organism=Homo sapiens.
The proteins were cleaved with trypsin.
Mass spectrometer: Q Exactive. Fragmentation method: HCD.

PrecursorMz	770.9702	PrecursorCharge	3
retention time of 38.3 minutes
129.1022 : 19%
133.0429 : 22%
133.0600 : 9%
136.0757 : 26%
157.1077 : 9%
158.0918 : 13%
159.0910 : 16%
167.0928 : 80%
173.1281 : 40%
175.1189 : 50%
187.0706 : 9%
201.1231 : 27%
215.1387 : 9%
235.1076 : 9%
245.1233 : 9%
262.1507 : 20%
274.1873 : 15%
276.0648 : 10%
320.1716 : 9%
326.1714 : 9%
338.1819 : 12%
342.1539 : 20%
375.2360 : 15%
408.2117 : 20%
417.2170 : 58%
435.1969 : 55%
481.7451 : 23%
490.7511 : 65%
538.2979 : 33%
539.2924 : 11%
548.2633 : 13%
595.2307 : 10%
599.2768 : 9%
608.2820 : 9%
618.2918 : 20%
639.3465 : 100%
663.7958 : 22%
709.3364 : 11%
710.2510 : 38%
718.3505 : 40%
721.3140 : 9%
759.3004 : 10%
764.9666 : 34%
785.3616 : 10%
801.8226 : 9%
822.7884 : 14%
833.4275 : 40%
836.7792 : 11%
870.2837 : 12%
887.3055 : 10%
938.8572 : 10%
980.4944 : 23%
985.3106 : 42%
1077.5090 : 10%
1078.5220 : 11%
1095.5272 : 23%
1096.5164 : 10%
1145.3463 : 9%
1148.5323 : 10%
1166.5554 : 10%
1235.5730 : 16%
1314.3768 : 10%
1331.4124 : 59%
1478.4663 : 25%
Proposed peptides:
1. RYDC(+57.02)DC(+57.02)DC(+57.02)ADFH(+57.02)TYLSR	90%
Elemental formula: C94H135N29O34S3
Calculated mass: 2309.8888 Da
Cleavages seen: 15 of 16
Organism: Homo sapiens
Matched peaks: y_5 639.3465, y_7++ 490.7511, b_10 1331.4124, y_6++ 417.2170, b_3 435.1969, y_1 175.1189, b_7 985.3106, int LS-CO 173.1281, y_6 833.4275, b_5 710.2510, parent-H2O+++ 764.9666, y_4 538.2979, int LS 201.1231, imm(Y) 136.0757, b_11 1478.4663, y_7-H2O++ 481.7451, y_8 1095.5272, y_7 980.4944, imm(C(cam)) 133.0429, y_10++ 663.7958, int FH(+57.02) 342.1539, y_2 262.1507, y_6-H2O++ 408.2117, y_3 375.2360, y_1-NH3 158.0918, y_8++ 548.2633, b_6 870.2837, b_12++ 836.7792, y_8-H2O 13C 1078.5220, b_10-NH3 1314.3768, y_9-H2O 1148.5323, y_8-H2O 1077.5090, b_4 595.2307, y_14++ 938.8572, y_9 1166.5554, int DC(+57.02) 276.0648, b_13++ 887.3055, y_11++ 721.3140, b_2 320.1716, int AD 187.0706, y_2-NH3 245.1233, b_8 1145.3463, y_1-H2O 157.1077